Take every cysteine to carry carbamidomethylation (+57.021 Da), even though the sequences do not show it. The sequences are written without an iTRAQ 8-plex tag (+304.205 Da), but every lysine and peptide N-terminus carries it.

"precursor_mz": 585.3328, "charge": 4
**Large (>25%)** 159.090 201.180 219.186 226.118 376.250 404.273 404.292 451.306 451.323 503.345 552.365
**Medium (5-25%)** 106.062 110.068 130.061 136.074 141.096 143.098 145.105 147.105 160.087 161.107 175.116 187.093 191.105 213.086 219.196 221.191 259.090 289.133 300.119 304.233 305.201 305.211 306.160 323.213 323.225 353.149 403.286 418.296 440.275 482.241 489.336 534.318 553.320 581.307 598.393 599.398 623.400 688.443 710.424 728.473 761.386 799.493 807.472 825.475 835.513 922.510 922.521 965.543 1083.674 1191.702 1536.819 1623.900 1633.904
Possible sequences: {"VVPQAGQVWFPDSATK": 0.99}
Calculated monoisotopic mass: 2337.2942 Da | Explained intensity: 37% | Backbone bonds with an ion: 10 of 15 | Neutral mass: 2337.302 Da | Stretches of unproven order: P3-Q4, G6-F10
Interpreted peaks: y1 at 451.323 | y2 at 552.365 | y3 at 623.400 | y4 at 710.424 | y5 at 825.475 | y6 at 922.510 | b1 at 404.273 | b2 at 503.345 | b4 at 728.473 | b5 at 799.493 | y11-H2O(2+) at 761.386 | internal-PDS at 300.119 | imm(W) at 159.090 | cleaved tag at 305.211

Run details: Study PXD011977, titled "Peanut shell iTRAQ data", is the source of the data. This sample is of Arachis hypogaea origin. Recorded for this sample: run type: fraction series; material: shell; extract: high-pH reversed-phase peptide fraction; itraq channels: mixed treatment conditions. The peptides result from digestion with trypsin. What were the spectra measured on? TripleTOF 5600.